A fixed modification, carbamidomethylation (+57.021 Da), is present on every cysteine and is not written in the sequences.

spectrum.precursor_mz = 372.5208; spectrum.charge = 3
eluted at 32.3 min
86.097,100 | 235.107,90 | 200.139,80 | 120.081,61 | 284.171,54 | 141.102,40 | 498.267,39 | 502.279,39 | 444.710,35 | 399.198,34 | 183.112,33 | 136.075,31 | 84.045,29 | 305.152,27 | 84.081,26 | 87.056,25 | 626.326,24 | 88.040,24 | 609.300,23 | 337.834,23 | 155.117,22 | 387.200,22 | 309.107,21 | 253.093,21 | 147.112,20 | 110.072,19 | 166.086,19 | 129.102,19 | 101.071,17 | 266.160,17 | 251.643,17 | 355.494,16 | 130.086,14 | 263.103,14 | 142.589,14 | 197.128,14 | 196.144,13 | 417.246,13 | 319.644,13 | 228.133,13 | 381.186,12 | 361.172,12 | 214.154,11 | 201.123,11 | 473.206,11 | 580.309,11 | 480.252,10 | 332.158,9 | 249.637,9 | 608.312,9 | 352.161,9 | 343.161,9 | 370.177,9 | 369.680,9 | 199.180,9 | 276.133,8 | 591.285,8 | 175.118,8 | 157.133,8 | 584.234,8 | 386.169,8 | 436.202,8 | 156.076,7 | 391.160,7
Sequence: NIDFQVDHK (almost certain, 99%)
Molecular formula: C49H74N14O16 | Calculated mass: 1114.5407 Da | Precursor error: -0.1 ppm | Share of listed intensity explained: 68% | Backbone bonds with an ion: 7 of 8 | Observed mass: 1114.541 Da | Residues whose order the peaks leave open: N1-I2
Interpreted peaks:
86.097,100 (L/I immonium) | 235.107,90 (internal DF-CO) | 200.139,80 (a2) | 120.081,61 (F immonium) | 284.171,54 (y2) | 141.102,40 (?) | 498.267,39 (y4) | 502.279,39 (?) | 444.710,35 (y7^2+) | 399.198,34 (y3) | 183.112,33 (?) | 136.075,31 (?) | 84.045,29 (Q-NH3 immonium) | 305.152,27 (y5-NH3^2+) | 84.081,26 (K-NH3 immonium) | 87.056,25 (a1) | 626.326,24 (y5) | 88.040,24 (D immonium) | 609.300,23 (y5-NH3) | 337.834,23 (?) | 155.117,22 (?) | 387.200,22 (y6^2+) | 309.107,21 (?) | 253.093,21 (internal DH) | 147.112,20 (y1) | 110.072,19 (H immonium) | 166.086,19 (?) | 129.102,19 (y1-H2O) | 101.071,17 (Q immonium) | 266.160,17 (y2-H2O) | 251.643,17 (?) | 355.494,16 (?) | 130.086,14 (y1-NH3) | 263.103,14 (internal DF) | 142.589,14 (y2^2+) | 197.128,14 (?) | 196.144,13 (?) | 417.246,13 (?) | 319.644,13 (?) | 228.133,13 (b2) | 381.186,12 (y3-H2O) | 361.172,12 (?) | 214.154,11 (?) | 201.123,11 (?) | 473.206,11 (b4-NH3) | 580.309,11 (?) | 480.252,10 (y4-H2O) | 332.158,9 (?) | 249.637,9 (y4^2+) | 608.312,9 (y5-H2O) | 352.161,9 (internal VDH) | 343.161,9 (b3) | 370.177,9 (?) | 369.680,9 (?) | 199.180,9 (?) | 276.133,8 (internal FQ) | 591.285,8 (?) | 175.118,8 (?) | 157.133,8 (?) | 584.234,8 (?) | 386.169,8 (?) | 436.202,8 (y7-NH3^2+) | 156.076,7 (?) | 391.160,7 (internal DFQ)

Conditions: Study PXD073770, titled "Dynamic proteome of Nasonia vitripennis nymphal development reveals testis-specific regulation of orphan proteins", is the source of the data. The sample was sourced from Nasonia vitripennis. Digestion protease: trypsin. Spectrometer: Q Exactive HF.